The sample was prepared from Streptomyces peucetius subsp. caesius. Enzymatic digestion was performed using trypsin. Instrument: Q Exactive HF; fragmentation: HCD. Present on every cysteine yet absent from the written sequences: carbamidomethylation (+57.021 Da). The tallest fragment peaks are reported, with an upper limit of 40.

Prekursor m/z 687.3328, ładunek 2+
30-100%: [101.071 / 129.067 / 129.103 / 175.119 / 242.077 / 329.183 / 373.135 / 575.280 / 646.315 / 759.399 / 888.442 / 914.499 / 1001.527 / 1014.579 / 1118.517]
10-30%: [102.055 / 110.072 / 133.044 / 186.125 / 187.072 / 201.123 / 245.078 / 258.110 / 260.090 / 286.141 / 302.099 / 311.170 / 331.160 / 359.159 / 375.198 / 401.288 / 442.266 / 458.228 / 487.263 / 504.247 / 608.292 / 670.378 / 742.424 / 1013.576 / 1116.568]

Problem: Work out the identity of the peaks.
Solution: a2 101.071, imm. E 102.055, b2 129.067, y1 175.119, int(GE) 187.072, int(ED) 245.078, b3 258.110, int(GED) 302.099, b4 373.135, y3 375.198, y4 504.247, y5 575.280, y6 646.315, y7 759.399, y8 888.442, y9 1001.527, y10 1116.568

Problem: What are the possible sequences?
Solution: AGEDIELAAEAER (confidence 0.99)

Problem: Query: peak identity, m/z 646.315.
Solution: You are looking at y6 at m/z 646.315, which corresponds to the last 6 residues (AAEAER), charge 1+.

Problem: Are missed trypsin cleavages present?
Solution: None present.

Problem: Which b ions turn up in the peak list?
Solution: b2, b3 and b4.